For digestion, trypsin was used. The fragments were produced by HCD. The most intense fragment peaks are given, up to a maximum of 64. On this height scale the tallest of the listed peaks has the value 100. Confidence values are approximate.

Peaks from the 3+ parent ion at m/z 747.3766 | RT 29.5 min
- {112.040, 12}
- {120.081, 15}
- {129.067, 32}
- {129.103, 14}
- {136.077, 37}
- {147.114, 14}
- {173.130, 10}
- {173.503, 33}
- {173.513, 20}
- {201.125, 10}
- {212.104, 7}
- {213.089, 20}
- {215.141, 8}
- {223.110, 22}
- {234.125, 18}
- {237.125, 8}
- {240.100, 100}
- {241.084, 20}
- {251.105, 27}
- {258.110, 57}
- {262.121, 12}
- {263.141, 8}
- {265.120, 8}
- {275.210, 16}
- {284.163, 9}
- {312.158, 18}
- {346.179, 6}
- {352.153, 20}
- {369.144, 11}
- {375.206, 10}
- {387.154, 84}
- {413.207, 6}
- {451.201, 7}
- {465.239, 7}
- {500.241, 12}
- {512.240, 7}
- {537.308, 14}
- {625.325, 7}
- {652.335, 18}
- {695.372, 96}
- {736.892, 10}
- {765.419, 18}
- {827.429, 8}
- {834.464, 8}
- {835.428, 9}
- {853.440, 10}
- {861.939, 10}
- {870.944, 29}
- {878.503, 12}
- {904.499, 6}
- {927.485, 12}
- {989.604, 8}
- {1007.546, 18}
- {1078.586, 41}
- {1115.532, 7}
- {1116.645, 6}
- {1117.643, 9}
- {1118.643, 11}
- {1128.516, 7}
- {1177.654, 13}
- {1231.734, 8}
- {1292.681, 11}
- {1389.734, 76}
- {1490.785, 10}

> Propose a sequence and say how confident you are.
{"(ac)-SQEISYTPDVAELLDFDKK": 0.99}

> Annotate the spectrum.
immonium F 120.08; y1-H2O+ 129.10; immonium Y 136.08; y1+ 147.11; int(IS-CO) 173.13; int(IS) 201.13; int(PD) 213.09; int(SY-CO) 223.11; int(YT-CO) 237.13; b2-H2O+ 240.10; b2-NH3+ 241.08; int(SY) 251.11; b2+ 258.11; int(YT) 265.12; y2+ 275.21; int(PDV) 312.16; int(SYT) 352.15; b3-H2O+ 369.14; b3+ 387.15; int(TPDV) 413.21; int(ISYT) 465.24; b4+ 500.24; int(PDVAE) 512.24; y4+ 537.31; int(PDVAEL) 625.33; y5+ 652.34; y12++ 695.37; y13-H2O++ 736.89; y6+ 765.42; y14++ 827.43; y15-H2O++ 861.94; y15++ 870.94; y7+ 878.50; y16++ 927.49; y8+ 1007.55; y9+ 1078.59; y10+ 1177.65; y11+ 1292.68; y12+ 1389.73; y13+ 1490.79